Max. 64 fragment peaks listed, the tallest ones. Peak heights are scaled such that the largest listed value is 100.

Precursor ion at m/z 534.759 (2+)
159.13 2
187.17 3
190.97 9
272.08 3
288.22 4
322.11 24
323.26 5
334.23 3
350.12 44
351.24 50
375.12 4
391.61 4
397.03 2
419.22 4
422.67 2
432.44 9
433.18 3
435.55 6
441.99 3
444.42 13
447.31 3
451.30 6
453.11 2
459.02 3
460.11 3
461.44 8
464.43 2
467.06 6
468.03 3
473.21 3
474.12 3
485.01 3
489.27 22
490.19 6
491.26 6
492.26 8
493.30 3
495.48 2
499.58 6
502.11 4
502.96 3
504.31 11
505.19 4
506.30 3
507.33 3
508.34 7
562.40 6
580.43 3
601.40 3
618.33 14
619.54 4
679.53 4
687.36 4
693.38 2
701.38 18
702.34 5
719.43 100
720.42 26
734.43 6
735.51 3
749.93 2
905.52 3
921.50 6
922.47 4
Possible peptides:
* YWTEGGSLR (0.99)
Modifications: none | Molecular formula: C48H69N13O15 | Calculated mass: 1067.5036 Da | Intensity explained: 64% | Bonds covered: 6 of 8 | Measured neutral mass: 1067.503 Da
Assigned peaks: 288.22 y2, 432.44 y4, 489.27 y5, 618.33 y6, 719.43 y7, 905.52 y8, 350.12 b2, 451.30 b3, 601.40 y6-NH3, 701.38 y7-H2O, 351.24 y7-H2O²⁺, 444.42 y8-H2O²⁺, 433.18 b3-H2O, 322.11 a2, 159.13 W immonium, 490.19 y5 M+1, 720.42 y7 M+1

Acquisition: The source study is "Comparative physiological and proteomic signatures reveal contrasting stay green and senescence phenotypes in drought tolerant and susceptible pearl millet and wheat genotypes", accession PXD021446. The study covers Triticum aestivum and [Pennisetum] glaucum subsp. monodii. Experimental condition: extract: total protein, SDS-PAGE pre-fractionated, in-gel tryptic digest. Cleaved with trypsin. Mass spectrometer: LTQ Orbitrap Elite. Fragmentation method: CID. The fragment scans are low resolution (about ±0.5 m/z).